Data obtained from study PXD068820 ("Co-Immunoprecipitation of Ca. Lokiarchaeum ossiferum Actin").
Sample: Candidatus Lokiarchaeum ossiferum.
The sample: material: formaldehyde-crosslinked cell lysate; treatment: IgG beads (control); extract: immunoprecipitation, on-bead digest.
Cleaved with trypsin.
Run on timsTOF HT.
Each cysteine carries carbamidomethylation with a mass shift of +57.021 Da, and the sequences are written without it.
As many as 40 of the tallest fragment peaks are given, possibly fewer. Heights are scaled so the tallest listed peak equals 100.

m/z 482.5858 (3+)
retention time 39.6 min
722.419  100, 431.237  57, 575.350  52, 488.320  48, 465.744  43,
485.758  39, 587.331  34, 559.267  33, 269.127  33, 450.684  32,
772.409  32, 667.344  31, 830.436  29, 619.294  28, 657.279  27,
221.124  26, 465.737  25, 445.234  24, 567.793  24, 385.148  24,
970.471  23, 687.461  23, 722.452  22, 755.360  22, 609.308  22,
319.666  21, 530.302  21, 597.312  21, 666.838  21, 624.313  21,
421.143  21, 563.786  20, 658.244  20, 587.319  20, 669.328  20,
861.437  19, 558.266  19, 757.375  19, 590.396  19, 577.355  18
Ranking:
#1 LPTFGGTNAGVFHK, 0.99
Modifications: none
Chemical formula: C67H100N18O18
Precursor error: -7.4 ppm
Intensity explained: 30%
Bonds covered: 7 of 13
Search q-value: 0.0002
Protein match: Tetrahedral aminopeptidase (NEF87_001497, A0ABY6HNY3)
Position in protein: 299-312
Protein's organism: Candidatus Lokiarchaeum
Precursor neutral mass: 1444.736 Da
Residues the ladder does not order: P2-T3, F4-G5, G6-T7, N8-A9, F12-K14
Fragment ions:
  431.237 y(3)
  530.302 y(4)
  587.331 y(5)
  772.409 y(7)
  465.744 y(9)^2
  567.793 y(11)^2
  666.838 y(13)^2
  970.471 y(10)-NH3
  559.267 y(11)-NH3^2
  609.308 y(12)-H2O^2
  667.344 y(13)^2 13C